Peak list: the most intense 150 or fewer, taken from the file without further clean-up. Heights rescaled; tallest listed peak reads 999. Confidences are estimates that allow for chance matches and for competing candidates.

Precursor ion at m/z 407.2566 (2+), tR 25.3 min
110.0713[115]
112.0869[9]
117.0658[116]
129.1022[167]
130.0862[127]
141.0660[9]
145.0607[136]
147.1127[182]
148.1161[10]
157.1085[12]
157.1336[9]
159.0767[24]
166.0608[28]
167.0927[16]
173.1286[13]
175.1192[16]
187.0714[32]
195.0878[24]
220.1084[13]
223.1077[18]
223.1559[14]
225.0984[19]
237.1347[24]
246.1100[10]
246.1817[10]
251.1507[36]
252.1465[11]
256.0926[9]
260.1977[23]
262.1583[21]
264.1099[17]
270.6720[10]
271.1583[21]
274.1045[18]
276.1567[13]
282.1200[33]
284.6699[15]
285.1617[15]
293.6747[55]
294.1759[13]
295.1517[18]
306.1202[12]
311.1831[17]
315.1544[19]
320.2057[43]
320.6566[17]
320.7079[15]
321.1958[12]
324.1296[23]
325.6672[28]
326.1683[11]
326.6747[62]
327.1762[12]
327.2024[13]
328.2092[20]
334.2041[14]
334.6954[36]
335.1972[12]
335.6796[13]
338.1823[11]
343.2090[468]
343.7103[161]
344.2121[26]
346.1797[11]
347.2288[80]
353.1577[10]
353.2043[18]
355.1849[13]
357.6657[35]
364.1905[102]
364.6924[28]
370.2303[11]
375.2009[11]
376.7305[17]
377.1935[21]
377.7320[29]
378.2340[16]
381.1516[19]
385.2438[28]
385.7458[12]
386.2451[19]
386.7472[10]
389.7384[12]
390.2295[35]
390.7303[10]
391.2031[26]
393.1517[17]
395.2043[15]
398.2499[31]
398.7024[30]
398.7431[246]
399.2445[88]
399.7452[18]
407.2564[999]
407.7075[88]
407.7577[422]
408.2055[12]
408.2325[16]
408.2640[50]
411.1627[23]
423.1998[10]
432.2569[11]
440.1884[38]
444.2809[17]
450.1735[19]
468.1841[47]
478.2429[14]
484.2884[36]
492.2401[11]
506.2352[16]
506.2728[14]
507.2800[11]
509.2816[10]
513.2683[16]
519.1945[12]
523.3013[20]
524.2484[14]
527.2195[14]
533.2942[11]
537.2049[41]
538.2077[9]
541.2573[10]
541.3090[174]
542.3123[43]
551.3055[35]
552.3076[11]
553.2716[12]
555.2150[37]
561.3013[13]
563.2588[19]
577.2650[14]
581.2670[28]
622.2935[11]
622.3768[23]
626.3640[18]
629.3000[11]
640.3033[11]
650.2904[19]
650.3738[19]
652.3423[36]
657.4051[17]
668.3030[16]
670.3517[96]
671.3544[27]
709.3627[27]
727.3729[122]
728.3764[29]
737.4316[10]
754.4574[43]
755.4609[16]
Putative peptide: RGRPTVK - probable
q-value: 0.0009
Annotation: 407.2564 [parent++], 407.7577 [parent++ M+1], 398.7431 [parent-NH3++], 147.1127 [y_1], 129.1022 [y_1-H2O], 130.0862 [y_1-NH3], 399.2445 [parent-NH3++ M+1], 347.2288 [y_3], 551.3055 [b_5-NH3], 398.2499 [parent-H2O++], 650.3738 [b_6-NH3], 353.2043 [b_3-NH3], 399.7452 [parent-NH3++ M+2], 311.1831 [internal-GRP], 444.2809 [y_4], 657.4051 [y_6], 284.6699 [b_5++], 334.2041 [b_6++], 276.1567 [b_5-NH3++], 370.2303 [b_3], 552.3076 [b_5-NH3 M+1], 246.1817 [y_2], 148.1161 [y_1 M+1], 112.0869 [immonium R-NH3]
Likely interfering peptide: SGEGHSIK, 2+, precursor 407.71. Ions: 145.0607 [b_2], 260.1977 [y_2], 274.1045 [b_3], 468.1841 [b_5], 484.2884 [y_4], 541.3090 [y_5], 555.2150 [b_6], 668.3030 [b_7], 670.3517 [y_6], 727.3729 [y_7]

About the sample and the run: Cleavage enzyme: trypsin. Fragmentation by HCD; spectra measured on Orbitrap Exploris 480.